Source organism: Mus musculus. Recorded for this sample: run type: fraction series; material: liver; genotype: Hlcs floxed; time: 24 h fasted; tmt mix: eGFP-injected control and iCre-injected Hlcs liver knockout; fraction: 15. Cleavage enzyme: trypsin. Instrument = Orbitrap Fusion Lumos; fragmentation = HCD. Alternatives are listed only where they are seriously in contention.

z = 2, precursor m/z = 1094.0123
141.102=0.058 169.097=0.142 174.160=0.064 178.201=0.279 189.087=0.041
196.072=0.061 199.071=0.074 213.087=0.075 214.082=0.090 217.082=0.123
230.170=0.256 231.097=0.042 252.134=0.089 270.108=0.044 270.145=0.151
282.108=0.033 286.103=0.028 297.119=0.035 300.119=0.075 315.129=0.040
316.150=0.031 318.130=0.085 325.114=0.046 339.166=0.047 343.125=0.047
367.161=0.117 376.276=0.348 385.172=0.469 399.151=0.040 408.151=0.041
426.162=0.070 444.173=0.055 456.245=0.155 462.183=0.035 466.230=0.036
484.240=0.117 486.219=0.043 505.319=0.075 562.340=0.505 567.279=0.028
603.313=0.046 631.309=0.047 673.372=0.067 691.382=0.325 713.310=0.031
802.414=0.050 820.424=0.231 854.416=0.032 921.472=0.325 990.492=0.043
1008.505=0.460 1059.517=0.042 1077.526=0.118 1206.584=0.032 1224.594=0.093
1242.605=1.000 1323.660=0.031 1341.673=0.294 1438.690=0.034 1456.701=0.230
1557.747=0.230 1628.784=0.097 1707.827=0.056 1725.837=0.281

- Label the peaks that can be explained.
  1242.605	y9
562.340	y3
385.172	int PATD
1008.505	y7
376.276	y1
921.472	y6
691.382	y4
1341.673	y10
1725.837	y14
230.170	tag ion
820.424	y5
1557.747	y12
1456.701	y11
270.145	int TPA
169.097	int PA
217.082	int SE
1077.526	y8-H2O
484.240	int PATDV
1628.784	y13
1224.594	y9-H2O
214.082	b3-H2O
252.134	int TPA-H2O
318.130	int SET
300.119	int SET-H2O
213.087	int ET-H2O
505.319	y2
199.071	int SE-H2O
673.372	y4-H2O
141.102	int PA-CO
1707.827	y14-H2O
444.173	b5-H2O
802.414	y5-H2O
343.125	b4-H2O
631.309	int PATDVF
990.492	y7-H2O
231.097	int ET
189.087	int ST
462.183	b5
1438.690	y11-H2O
854.416	y14-H2O 2+
713.310	b8-H2O
316.150	int TDV
1323.660	y10-H2O

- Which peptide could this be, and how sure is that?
    GSSETPATDVFSSTEEGEK[TMT6plex] 99%

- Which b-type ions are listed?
  b5.